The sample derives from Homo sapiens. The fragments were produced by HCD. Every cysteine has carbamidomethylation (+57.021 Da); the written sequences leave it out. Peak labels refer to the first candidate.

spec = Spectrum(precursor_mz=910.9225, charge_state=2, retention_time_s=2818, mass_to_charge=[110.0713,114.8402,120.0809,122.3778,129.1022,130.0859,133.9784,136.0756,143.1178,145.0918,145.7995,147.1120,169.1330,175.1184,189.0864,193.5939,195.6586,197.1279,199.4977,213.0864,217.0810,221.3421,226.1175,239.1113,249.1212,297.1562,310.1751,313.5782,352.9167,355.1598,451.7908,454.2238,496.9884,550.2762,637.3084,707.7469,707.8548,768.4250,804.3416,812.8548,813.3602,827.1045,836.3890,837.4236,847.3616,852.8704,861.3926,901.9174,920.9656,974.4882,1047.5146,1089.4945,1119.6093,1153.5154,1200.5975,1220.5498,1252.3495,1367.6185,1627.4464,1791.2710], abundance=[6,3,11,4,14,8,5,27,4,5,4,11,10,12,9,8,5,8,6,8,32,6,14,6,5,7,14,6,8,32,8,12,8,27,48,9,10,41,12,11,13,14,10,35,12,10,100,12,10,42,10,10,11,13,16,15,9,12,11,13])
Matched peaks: {"175.1184": "y1", "550.2762": "y4", "637.3084": "y5", "837.4236": "y7", "974.4882": "y8", "1089.4945": "y9", "1220.5498": "y10", "1367.6185": "y11", "812.8548": "y13++", "861.3926": "y14++", "197.1279": "b2", "454.2238": "b4", "847.3616": "b7", "804.3416": "y13-NH3++", "852.8704": "y14-NH3++", "169.1330": "a2", "901.9174": "parent-H2O++", "226.1175": "int. PQ", "355.1598": "int. PQE", "110.0713": "immonium H", "120.0809": "immonium F", "813.3602": "y13++ 13C"}
Candidate sequences:
* VPQEFMDHSISPFMR	high
Chemical formula: C81H121N21O23S2
Intensity explained: 54%
Backbone bonds with an ion: 10 of 14
Protein: Sulfotransferase 1A1 (SULT1A1, P50225)
Organism: Homo sapiens
Observed mass: 1819.830 Da
Order not fixed by the main ion series: Q3-E4, S9-I10, P12-M14